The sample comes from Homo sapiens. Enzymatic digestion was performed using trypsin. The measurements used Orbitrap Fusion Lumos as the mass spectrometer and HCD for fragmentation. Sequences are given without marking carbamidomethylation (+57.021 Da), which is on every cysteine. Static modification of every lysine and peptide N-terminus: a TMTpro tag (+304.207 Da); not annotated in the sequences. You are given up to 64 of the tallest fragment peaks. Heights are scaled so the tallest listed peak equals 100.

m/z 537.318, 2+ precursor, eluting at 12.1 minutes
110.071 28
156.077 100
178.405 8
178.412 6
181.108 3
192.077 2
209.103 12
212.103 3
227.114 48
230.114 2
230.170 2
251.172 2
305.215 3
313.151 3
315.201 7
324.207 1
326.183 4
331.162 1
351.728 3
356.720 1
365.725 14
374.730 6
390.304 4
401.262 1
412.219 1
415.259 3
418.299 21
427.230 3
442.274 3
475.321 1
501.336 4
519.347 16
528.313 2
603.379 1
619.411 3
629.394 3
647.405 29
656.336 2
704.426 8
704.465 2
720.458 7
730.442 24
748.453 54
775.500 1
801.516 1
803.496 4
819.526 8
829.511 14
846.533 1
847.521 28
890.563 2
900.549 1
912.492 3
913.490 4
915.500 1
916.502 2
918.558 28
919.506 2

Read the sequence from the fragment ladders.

Precursor neutral mass is 1072.621 Da (m/z 537.318, charge state 2+).

Series: y; read from: C-terminus; start: water plus a proton (19.018):
y1 156.077: +137.059 = H
y2 227.114: +71.037 = A
y3 326.183: +99.069 = V
y4 427.230: +101.047 = T
y6 656.336: +229.106 = maybe Q + T; order not shown
Last y ion to whole peptide (MH+): 417.29 = L/I with the terminal +304.21

The b ions, taken from the N-terminus, build up from a proton (1.007):
b1 418.299: +417.292 = L/I with the terminal +304.21
b2 519.347: +101.048 = T
b3 647.405: +128.058 = Q
b4 748.453: +101.048 = T
b5 847.521: +99.068 = V
b6 918.558: +71.037 = A
MH+ - H2O - last b ion: 137.06 = H

LTQTVAH matches; calculated mass 1072.620 Da. The steps do not tell L from I, so the letters chosen there are not shown by the ladders.

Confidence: 99%
Fragment ions:
110.071	H immonium
156.077	y1
209.103	y2-H2O
212.103	internal TQ-H2O
227.114	y2
230.114	internal TQ
305.215	cleaved tag
313.151	internal TQT-H2O
326.183	y3
331.162	internal TQT
390.304	a1
418.299	b1
427.230	y4
501.336	b2-H2O
519.347	b2
528.313	precursor-H2O++
619.411	a3
629.394	b3-H2O
647.405	b3
656.336	y6
720.458	a4
730.442	b4-H2O
748.453	b4
819.526	a5
829.511	b5-H2O
847.521	b5
890.563	a6
900.549	b6-H2O
918.558	b6